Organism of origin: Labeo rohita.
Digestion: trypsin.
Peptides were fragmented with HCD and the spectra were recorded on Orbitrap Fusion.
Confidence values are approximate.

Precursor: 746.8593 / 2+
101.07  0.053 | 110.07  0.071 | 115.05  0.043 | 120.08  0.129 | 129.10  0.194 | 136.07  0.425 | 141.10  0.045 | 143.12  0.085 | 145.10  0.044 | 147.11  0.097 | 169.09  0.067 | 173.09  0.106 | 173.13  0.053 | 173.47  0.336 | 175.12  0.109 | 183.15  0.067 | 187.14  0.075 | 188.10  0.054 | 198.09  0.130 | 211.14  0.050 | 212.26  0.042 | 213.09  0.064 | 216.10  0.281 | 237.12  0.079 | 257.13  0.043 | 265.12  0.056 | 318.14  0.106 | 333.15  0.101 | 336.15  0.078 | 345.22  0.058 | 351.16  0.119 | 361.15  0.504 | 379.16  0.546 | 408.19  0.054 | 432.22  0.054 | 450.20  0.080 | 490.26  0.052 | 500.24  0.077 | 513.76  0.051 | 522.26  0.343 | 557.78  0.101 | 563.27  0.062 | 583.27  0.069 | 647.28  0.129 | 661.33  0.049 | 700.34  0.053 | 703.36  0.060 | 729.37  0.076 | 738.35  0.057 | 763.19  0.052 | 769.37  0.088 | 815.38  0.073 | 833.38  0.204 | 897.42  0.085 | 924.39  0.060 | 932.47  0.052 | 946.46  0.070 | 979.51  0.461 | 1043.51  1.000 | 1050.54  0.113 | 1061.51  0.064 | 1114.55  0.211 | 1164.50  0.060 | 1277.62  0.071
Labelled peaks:
- y1, 147.11
- y4, 500.24
- y5, 647.28
- y7, 833.38
- y8, 946.46
- y9, 1043.51
- y9 2+, 522.26
- y10, 1114.55
- y10 2+, 557.78
- y11, 1277.62
- b1, 115.05
- b2, 216.10
- b3, 379.16
- b4, 450.20
- y1-H2O, 129.10
- y9-CH4SO, 979.51
- y9-CH4SO 2+, 490.26
- b2-H2O, 198.09
- b3-H2O, 361.15
- a2, 188.10
- a3, 351.16
- parent-NH3 2+, 738.35
- int(AP-CO), 141.10
- int(AP), 169.09
- int(PL-CO), 183.15
- int(PL), 211.14
- int(TY-CO), 237.12
- int(TY), 265.12
- int(TYA-H2O), 318.14
- int(TYA), 336.15
- H immonium, 110.07
- Y immonium, 136.07
First choice: (+43.01)-ATYAPLSVM(+15.99)HSEK
Match confidence: 80%
Not ruled out: another sequence or form (confidence 20%)